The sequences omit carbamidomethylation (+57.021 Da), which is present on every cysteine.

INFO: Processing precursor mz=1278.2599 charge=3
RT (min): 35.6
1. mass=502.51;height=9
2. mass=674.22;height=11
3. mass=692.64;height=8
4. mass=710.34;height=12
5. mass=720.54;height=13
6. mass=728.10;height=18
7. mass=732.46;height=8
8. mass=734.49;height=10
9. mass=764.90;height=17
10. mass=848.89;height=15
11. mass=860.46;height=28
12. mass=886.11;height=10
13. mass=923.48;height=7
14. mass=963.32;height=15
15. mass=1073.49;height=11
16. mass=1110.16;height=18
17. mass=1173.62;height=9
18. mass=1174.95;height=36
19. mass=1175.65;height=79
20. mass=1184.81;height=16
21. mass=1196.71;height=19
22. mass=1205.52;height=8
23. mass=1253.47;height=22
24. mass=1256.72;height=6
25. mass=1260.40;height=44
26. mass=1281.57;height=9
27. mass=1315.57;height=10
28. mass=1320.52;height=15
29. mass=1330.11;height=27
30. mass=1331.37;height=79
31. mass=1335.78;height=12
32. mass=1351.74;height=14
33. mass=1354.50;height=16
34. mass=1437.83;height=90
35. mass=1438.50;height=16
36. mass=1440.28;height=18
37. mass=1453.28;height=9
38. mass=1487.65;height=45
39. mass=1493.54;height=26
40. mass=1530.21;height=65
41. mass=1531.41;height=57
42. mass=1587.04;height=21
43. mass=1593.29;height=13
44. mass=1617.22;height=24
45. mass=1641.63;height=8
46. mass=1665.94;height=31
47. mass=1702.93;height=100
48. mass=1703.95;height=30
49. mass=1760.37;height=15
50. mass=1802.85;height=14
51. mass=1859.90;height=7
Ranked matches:
1. LNSLTDESVDVFYTCTLCQSFAPSHVCVVTPER picked at isotope +1: 90%
Modifications: only the fixed ones
Calculated mass: 3830.7590 Da
Matched intensity: 30%
Observed mass: 3831.758 Da (M+1 peak)
Residues the ladder does not order: S3-L4, T5-E7, S8-V11, T14-T16, L17-F21, A22-V29, T30-R33
Assigned peaks: 502.51 = y4, 1351.74 = y12, 1174.95 = y20++, 1256.72 = y21++, 1330.11 = y22++, 1530.21 = y26++, 1702.93 = y29++, 1802.85 = y31++, 1859.90 = y32++, 1173.62 = b11, 1320.52 = b12, 923.48 = b16++, 1665.94 = b29++, 860.46 = y7 or b8

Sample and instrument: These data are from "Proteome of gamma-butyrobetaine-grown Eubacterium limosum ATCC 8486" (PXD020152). The sample is from Eubacterium limosum. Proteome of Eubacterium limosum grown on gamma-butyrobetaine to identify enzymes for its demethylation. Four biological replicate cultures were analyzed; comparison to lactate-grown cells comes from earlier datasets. Proteolytic enzyme: trypsin. The measurements were made on Orbitrap Fusion. Fragment masses are of low resolution, good to about 0.5 m/z.